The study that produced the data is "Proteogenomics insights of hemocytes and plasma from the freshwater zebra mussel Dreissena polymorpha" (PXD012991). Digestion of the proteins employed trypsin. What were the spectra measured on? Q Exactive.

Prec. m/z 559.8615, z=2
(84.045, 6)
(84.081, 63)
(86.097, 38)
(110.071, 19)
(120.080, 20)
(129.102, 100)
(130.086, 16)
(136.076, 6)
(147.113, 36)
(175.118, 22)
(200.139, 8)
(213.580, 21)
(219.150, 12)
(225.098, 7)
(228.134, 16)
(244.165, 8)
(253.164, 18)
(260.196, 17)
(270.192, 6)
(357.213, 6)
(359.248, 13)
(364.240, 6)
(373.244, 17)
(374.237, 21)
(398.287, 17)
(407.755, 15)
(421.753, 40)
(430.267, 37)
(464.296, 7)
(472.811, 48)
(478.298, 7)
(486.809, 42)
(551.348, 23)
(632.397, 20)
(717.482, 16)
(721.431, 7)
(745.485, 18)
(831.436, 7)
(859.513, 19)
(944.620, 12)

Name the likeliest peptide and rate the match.
LRKPHLNIK (very high, 99%)

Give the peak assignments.
  84.081 K-NH3 immonium
  86.097 L/I immonium
  110.071 H immonium
  129.102 y1-H2O
  130.086 y1-NH3
  147.113 y1
  200.139 internal LN-CO
  228.134 internal LN
  244.165 y4++
  253.164 b2-NH3
  260.196 y2
  270.192 b2
  357.213 y3-NH3
  364.240 b6-H2O++
  373.244 b6++
  374.237 y3
  398.287 b3
  421.753 b7-NH3++
  430.267 b7++
  478.298 b8-NH3++
  486.809 b8++
  551.348 precursor-NH3++
  632.397 b5
  717.482 a6
  721.431 y6
  745.485 b6

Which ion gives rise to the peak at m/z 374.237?
m/z 374.237 is identified as y3, representing the last 3 residues (NIK), charge 1+.